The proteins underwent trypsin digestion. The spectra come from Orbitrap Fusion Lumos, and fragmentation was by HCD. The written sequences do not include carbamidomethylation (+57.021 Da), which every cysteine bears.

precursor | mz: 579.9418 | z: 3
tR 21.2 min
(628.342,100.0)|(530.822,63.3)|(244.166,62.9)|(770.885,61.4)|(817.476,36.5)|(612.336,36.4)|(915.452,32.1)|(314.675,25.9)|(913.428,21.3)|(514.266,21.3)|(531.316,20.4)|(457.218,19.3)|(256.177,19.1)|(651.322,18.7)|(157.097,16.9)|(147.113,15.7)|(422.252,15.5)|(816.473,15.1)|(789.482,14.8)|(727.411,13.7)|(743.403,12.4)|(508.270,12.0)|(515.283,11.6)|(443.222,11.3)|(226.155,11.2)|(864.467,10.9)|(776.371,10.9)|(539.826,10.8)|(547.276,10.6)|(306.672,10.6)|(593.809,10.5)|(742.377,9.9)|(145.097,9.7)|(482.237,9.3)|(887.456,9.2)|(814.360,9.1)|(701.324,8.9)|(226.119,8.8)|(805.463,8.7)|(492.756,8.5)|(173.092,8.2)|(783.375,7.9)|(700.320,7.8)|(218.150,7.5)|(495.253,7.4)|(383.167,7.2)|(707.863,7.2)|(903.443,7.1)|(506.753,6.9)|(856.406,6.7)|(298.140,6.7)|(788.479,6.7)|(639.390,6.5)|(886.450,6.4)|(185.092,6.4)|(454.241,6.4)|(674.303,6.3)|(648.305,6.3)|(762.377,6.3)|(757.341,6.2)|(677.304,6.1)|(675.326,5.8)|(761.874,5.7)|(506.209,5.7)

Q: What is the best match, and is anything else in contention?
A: VGS(ph)LDNAHHVPGGGNVK, firm, 99%

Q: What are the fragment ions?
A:
147.113	y1+
157.097	b2+
226.119	b3-H3PO4+
314.675	y7++
383.167	int PGGGN
457.218	b9-H3PO4++
482.237	int PGGGNV
492.756	y10-NH3++
506.209	b9++
506.753	b10-H3PO4++
514.266	y6-NH3+
547.276	parent-H3PO4+++
593.809	y12++
628.342	y7+
651.322	y13++
707.863	y14++
727.411	y8+
742.377	y15-H3PO4++
770.885	y16-H3PO4++
776.371	b8-H3PO4+
864.467	y9+
913.428	b9-H3PO4+

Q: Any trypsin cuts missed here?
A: Zero missed sites.

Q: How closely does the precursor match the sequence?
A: We calculate m/z 579.9405, so the error is +2.3 ppm.